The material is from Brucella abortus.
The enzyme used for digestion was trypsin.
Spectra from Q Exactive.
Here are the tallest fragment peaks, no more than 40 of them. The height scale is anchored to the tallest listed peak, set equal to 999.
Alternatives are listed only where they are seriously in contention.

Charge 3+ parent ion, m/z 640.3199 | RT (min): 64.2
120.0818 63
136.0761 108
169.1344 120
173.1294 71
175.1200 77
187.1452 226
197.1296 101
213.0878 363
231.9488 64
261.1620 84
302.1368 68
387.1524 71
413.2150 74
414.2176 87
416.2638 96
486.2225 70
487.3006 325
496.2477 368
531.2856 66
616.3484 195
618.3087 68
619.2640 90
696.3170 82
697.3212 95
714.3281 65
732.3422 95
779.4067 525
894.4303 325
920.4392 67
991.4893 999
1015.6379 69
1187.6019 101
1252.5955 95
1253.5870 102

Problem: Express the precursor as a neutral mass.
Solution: Taking the proton mass 1.00728 off the m/z and then multiplying by 3 gives 1917.938 Da.

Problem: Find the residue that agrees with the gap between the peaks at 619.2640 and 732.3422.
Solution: They sit 113.0782 apart, and that matches leucine or isoleucine (L/I) (residue mass 113.0841).

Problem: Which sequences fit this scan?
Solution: DTTSVDLPVPDYEAALGR [very high]

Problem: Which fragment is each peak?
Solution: Imm-Y 136.08, int. PV-CO 169.13, y1 175.12, int. PV 197.13, int. PD 213.09, int. SVD 302.14, b4-H2O 387.15, y4 416.26, b5-H2O 486.22, y5 487.30, y9(2+) 496.25, y6 616.35, b6 619.26, b7-H2O 714.33, b7 732.34, y7 779.41, y8 894.43, y9 991.49, y11 1187.60

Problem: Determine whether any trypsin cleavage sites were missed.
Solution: No missed sites.

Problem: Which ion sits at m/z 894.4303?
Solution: m/z 894.4303 is assigned as y8, that is, the last 8 residues (DYEAALGR), charge 1+.

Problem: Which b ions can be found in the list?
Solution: b6 and b7.

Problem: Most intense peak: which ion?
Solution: What appears at m/z 991.4893 is y9, namely the last 9 residues (PDYEAALGR), charge 1+.